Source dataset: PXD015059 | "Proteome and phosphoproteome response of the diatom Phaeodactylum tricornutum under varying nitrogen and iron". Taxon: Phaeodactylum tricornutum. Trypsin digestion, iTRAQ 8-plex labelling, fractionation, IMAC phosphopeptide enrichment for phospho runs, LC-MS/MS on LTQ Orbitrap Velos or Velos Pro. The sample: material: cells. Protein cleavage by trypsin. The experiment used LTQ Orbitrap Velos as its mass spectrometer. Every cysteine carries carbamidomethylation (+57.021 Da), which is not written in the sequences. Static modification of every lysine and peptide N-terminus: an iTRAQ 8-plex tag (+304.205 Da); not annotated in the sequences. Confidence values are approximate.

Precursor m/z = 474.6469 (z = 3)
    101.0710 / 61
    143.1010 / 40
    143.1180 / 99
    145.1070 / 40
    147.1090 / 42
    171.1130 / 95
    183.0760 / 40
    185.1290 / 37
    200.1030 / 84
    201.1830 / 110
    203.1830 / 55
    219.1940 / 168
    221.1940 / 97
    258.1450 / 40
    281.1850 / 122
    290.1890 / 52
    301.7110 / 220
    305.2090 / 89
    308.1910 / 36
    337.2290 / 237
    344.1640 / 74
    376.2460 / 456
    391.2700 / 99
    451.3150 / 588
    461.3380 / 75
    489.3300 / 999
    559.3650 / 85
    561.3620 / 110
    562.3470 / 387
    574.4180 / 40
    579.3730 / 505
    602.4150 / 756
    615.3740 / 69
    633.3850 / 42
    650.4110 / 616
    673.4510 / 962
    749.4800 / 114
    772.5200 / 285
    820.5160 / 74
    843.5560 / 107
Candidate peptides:
1) AIIAVAQK - 99%
PTMs: only the fixed ones | Chemical formula: C51[13C]14H116N16[15N]2O16 | Precursor mass error: -2.7 ppm | Intensity explained: 81% | Backbone bonds with an ion: 7 of 7 | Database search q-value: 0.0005 | Order taken from the database: none
Annotation: imm(Q) 101.0710; int(AV-CO) 143.1180; int(AV) 171.1130; int(IA) 185.1290; int(AQ) 200.1030; y2++ 290.1890; intact tag 305.2090; b1 376.2460; y1 451.3150; a2 461.3380; b2 489.3300; y2-H2O 561.3620; y2-NH3 562.3470; a3 574.4180; y2 579.3730; b3 602.4150; y3-NH3 633.3850; y3 650.4110; b4 673.4510; y4 749.4800; b5 772.5200; y5 820.5160; b6 843.5560